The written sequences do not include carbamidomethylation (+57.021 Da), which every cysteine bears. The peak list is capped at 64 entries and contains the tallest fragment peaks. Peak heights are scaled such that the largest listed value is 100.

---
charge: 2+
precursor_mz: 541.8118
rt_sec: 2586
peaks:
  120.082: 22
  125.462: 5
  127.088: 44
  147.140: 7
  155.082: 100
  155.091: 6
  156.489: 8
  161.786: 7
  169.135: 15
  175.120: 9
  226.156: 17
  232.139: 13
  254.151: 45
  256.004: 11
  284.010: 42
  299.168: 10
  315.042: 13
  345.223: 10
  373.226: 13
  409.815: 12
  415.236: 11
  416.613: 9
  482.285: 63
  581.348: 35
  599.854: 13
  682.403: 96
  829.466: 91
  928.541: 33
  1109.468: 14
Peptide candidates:
- GPVFTVHLGR | 99%
Modified residues: none; Share of listed intensity explained: 76%; Bonds covered: 8 of 9; Source protein: Cytochrome P450 2W1 (CYP2W1, Q8TAV3); Protein's organism: Homo sapiens; Stretches of unproven order: G1-P2
Peak assignments:
- imm(F), 120.082
- a2, 127.088
- b2, 155.082
- y1, 175.120
- a3, 226.156
- y2, 232.139
- b3, 254.151
- y3, 345.223
- y7²⁺, 415.236
- y4, 482.285
- y5, 581.348
- y6, 682.403
- y7, 829.466
- y8, 928.541

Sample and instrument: The sample was obtained from Homo sapiens. The technique used to fragment the peptides was HCD.